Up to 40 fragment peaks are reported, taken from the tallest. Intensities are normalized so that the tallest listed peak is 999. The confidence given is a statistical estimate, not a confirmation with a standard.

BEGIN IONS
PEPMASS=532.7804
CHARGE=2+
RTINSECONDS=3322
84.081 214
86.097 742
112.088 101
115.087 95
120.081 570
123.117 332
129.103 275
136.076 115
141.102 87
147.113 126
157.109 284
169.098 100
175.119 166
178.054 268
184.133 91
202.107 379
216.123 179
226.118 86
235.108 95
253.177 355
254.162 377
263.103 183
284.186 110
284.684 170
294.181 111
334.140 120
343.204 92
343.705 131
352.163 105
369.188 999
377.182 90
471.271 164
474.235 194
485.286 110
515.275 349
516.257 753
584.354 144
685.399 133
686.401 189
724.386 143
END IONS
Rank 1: FDAFIAPQR (likely, 80%)
Neutral mass: 1063.546 Da
Fragment matches:
  86.097 imm L/I
  120.081 imm F
  157.109 y1-H2O+
  263.103 b2+
  175.119 y1+
  471.271 y4+
  584.354 y5+
  334.140 b3+
  112.088 imm R-NH3
  235.108 a2+

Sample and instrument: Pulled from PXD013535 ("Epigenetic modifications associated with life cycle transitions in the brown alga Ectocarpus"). Organism(s): Ectocarpus siliculosus. Recorded for this sample: strain: Ec32; material: histones from isolated nuclei; extract: acid-extracted histones, SDS-PAGE gel band, protease digest. The protease here was trypsin. Note that the data were acquired on Q Exactive HF-X with HCD fragmentation.